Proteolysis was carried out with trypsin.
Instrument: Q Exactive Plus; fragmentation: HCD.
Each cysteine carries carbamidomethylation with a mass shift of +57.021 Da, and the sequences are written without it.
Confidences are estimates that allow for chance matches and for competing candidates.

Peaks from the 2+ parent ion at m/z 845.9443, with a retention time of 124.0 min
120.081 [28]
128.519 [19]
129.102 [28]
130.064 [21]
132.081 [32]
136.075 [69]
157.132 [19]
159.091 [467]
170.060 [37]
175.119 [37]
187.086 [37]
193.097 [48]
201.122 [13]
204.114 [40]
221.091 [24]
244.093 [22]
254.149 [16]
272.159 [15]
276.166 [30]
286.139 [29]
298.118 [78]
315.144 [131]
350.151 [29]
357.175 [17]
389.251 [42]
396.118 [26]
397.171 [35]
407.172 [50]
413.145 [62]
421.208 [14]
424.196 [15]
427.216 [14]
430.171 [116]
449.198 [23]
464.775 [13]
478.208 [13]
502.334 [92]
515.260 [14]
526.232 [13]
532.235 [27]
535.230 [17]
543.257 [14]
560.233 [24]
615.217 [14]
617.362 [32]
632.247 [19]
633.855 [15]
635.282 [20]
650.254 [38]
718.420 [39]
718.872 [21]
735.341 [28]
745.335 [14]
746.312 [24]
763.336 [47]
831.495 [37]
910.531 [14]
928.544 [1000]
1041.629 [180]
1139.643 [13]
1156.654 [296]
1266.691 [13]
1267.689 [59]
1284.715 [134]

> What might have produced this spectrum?
GYWQDLPLTDILTR
Match confidence: 99%

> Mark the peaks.
928.54 is y_8+ | 159.09 is Imm-W | 1156.65 is y_10+ | 1041.63 is y_9+ | 1284.72 is y_11+ | 315.14 is internal WQ | 430.17 is internal WQD | 502.33 is y_4+ | 136.08 is Imm-Y | 1267.69 is y_11-NH3+ | 407.17 is b_3+ | 193.10 is a_2+ | 763.34 is b_6+ | 389.25 is y_3+ | 650.25 is b_5+ | 175.12 is y_1+ | 831.50 is y_7+ | 617.36 is y_5+ | 276.17 is y_2+ | 350.15 is internal YW | 735.34 is a_6+ | 221.09 is b_2+ | 746.31 is b_6-NH3+ | 244.09 is internal QD | 632.25 is b_5-H2O+ | 357.18 is internal QDL | 535.23 is b_4+ | 633.86 is y_11-H2O++ | 910.53 is y_8-H2O+ | 745.34 is b_6-H2O+ | 427.22 is internal PLTD | 543.26 is internal WQDL | 478.21 is internal YWQ | 464.78 is y_8++

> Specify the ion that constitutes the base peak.
The identity of the m/z 928.544 peak is y_8+: the last 8 residues (PLTDILTR), charge 1+.

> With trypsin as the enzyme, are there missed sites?
No, none.

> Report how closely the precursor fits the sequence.
A theoretical m/z of 845.9436 puts the error at +0.8 ppm.